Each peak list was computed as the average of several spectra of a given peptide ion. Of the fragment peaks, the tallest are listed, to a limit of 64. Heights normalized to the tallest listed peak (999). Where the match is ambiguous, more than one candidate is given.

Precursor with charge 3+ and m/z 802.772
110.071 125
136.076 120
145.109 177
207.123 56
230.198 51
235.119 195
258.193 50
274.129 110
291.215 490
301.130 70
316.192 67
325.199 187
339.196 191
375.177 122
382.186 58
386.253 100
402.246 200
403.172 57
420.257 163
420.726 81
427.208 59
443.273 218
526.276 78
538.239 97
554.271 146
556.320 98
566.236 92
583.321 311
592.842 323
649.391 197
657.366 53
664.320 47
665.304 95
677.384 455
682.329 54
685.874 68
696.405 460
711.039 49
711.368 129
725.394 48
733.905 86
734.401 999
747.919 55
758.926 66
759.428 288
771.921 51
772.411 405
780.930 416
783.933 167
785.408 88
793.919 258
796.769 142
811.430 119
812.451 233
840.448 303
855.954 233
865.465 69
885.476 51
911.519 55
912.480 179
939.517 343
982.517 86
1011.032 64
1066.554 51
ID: [iTRAQ4plex]-IQGPHYVPGEK[iTRAQ4plex]TDLYEK[iTRAQ4plex]
Confidence in the match: 99%
Other contenders: none close
Elemental formula: C102[13C]9H172N25[15N]3O31; Monoisotopic mass: 2405.2956 Da; Explained intensity: 70%; Cleavages seen: 15 of 16; Residues the ladder does not order: P4-H5
Annotated peaks: 110.071: imm. H, 136.076: imm. Y, 145.109: intact tag, 207.123: int PH-CO, 230.198: a1, 235.119: int PH, 258.193: b1, 291.215: y1, 301.130: int HY, 339.196: b5 2+, 386.253: b2, 402.246: y2-H2O, 420.257: y2, 420.726: b6 2+, 443.273: b3, 556.320: int PGEK[iTRAQ4plex], 583.321: y3, 592.842: y7 2+, 649.391: a5, 657.366: y8 2+, 677.384: b5, 685.874: y9 2+, 696.405: y4, 725.394: y10-H2O 2+, 734.401: y10 2+, 747.919: b11 2+, 783.933: y11 2+, 796.769: p-H2O 3+, 811.430: y5, 812.451: a6, 840.448: b6, 855.954: b13 2+, 865.465: y12 2+, 911.519: a7, 912.480: y6, 939.517: b7, 982.517: y14 2+, 1011.032: y15 2+, 1066.554: y16-NH3 2+

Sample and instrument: The sample analysed here came from Plasmodium falciparum. Fragmented using HCD.